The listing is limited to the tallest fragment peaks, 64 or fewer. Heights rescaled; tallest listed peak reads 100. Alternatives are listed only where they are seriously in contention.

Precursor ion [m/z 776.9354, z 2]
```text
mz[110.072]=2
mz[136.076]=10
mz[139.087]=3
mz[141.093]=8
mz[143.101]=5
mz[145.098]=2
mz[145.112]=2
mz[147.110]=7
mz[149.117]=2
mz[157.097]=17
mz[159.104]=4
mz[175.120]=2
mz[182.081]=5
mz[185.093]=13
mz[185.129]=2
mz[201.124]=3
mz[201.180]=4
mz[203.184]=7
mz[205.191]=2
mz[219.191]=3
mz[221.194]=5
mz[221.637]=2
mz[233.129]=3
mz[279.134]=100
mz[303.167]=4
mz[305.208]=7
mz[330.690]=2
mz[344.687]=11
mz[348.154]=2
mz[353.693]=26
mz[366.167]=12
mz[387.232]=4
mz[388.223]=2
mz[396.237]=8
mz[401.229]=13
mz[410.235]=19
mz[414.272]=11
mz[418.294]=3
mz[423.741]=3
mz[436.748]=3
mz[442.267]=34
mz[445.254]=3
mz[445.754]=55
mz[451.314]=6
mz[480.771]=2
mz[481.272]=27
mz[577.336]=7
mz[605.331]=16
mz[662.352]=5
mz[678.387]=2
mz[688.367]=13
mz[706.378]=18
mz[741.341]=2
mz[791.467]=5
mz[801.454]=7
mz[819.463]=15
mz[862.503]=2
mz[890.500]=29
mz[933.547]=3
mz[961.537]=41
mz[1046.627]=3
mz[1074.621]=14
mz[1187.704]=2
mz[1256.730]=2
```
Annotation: y1 at 182.081, y2 at 279.134, y3 at 366.167, b1 at 442.267, b2 at 605.331, b3 at 706.378, b4 at 819.463, b5 at 890.500, b5²⁺ at 445.754, b6 at 961.537, b6²⁺ at 481.272, b7 at 1074.621, b8 at 1187.704, y3-H2O at 348.154, b3-H2O at 688.367, b4-H2O at 801.454, b5-H2O²⁺ at 436.748, b9-H2O at 1256.730, a1 at 414.272, a2 at 577.336, a3 at 678.387, a4 at 791.467, a5 at 862.503, a6 at 933.547, a7 at 1046.627, internal-SP-CO at 157.097, internal-SP at 185.093, internal-IA at 185.129, internal-LS at 201.124, Imm-H at 110.072, Imm-Y at 136.076
ID: (itraq8)-HYTIAALLSPY
Reliability: 0.99
Runners-up: none close
Calculated mass: 1551.8604 Da; Precursor error: -2.7 ppm; Neutral mass: 1551.856 Da; Peptide ends: one end was not made by the enzyme; Stretches of unproven order: none

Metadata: The sample under study is from Sus scrofa domesticus. Digestion protease: trypsin. Mass spectrometer: Orbitrap Fusion. Fragmentation method: HCD.